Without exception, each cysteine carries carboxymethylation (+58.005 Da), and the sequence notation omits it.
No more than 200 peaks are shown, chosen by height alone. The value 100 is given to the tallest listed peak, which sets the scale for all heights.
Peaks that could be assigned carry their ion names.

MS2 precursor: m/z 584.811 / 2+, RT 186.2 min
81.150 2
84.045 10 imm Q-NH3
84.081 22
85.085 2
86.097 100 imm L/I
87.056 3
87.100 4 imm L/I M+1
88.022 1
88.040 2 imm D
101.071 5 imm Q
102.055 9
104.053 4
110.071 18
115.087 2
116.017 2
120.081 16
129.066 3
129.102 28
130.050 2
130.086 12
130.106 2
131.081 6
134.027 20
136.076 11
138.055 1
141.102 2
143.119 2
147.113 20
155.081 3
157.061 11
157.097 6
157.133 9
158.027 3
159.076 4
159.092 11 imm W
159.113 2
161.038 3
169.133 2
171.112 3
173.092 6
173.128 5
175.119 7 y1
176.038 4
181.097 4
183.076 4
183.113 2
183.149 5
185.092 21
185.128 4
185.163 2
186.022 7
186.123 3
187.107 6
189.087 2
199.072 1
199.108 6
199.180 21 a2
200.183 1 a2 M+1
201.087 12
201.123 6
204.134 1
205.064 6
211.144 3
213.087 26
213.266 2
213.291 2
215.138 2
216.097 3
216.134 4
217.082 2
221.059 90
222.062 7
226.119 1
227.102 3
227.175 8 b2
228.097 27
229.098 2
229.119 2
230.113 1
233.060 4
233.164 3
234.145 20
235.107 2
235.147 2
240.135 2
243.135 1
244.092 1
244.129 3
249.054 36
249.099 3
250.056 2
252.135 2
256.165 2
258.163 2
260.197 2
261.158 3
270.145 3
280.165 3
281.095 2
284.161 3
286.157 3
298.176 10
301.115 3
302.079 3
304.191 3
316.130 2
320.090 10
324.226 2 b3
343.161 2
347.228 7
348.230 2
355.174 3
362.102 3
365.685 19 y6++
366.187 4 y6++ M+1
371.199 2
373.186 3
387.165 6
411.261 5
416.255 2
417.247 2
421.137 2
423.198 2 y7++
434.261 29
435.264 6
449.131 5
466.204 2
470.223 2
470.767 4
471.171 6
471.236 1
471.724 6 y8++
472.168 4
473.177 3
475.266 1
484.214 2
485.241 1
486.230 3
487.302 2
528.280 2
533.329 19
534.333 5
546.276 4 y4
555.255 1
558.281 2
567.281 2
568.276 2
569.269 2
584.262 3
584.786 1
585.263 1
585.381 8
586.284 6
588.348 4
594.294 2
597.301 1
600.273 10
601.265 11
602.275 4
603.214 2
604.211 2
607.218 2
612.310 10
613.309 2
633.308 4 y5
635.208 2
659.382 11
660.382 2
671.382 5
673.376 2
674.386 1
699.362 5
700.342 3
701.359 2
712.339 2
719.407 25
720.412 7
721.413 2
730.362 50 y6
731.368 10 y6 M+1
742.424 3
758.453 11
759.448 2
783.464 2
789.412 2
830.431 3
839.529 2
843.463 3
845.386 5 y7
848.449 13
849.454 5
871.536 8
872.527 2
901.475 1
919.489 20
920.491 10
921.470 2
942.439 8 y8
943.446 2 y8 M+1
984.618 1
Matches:
#1 LLPDPSGQWR (prob. 85%)
Mods: none
Measured neutral mass: 1167.607 Da
Peptide ends: one end was not made by the enzyme

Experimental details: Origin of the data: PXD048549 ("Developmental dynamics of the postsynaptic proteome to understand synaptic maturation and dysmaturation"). Organisms in this study: Callithrix jacchus and Mus musculus. Sample details: health: normal; time: adult; extract: postsynaptic density fraction. Enzyme: trypsin. Tandem mass spectra were obtained on Q Exactive HF-X by means of HCD fragmentation.